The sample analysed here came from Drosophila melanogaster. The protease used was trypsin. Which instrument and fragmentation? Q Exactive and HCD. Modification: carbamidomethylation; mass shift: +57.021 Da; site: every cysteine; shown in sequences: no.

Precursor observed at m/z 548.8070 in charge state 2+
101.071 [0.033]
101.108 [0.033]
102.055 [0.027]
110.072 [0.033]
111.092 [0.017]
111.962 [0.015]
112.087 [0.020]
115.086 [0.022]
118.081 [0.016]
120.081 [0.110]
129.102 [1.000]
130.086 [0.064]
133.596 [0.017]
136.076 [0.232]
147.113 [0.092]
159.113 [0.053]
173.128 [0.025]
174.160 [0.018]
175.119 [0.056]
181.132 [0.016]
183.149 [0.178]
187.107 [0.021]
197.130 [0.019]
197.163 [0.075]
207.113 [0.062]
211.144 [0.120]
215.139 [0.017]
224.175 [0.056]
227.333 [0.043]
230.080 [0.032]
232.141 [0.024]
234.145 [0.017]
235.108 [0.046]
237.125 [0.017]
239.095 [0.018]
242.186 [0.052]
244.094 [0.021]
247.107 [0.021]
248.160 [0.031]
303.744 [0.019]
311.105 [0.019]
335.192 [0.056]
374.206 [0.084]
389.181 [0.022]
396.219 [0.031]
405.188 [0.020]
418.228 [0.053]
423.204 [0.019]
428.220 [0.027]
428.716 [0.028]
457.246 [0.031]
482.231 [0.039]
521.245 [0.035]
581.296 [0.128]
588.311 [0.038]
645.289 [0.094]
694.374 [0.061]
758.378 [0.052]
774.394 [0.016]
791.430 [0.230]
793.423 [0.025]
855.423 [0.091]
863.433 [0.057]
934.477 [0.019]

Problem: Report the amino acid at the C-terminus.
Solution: That is lysine (K).

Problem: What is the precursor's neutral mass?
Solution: First m/z − 1.00728, then × 2: 1095.599 Da.

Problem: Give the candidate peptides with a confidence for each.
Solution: KLPLYM(ox)STK (high, 99%)

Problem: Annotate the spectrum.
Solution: y_1-H2O 129.102, immonium Y 136.076, y_7-CH4SO 791.430, y_5-CH4SO 581.296, y_5 645.289, y_1 147.113, y_7 855.423, int(PLY) 374.206, y_1-NH3 130.086, y_6-CH4SO 694.374, b_2-H2O 224.175, y_3 335.192, y_4-CH4SO 418.228, y_6 758.378, b_2 242.186, y_4 482.231, int(PLYM(ox)) 521.245, a_1 101.108, y_7-CH4SO^2 396.219, y_2 248.160, y_7^2 428.220

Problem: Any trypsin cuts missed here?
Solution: Missed after K1; count 1.

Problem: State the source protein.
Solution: Isocitrate dehydrogenase [NADP] (Idh, B7Z0E0), residues 265 to 273; it is shared, with other genes numbering 1.

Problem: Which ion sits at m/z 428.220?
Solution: The ion y_7^2 accounts for m/z 428.220: the last 7 residues (PLYMSTK), charge 2+.

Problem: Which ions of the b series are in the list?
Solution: b2.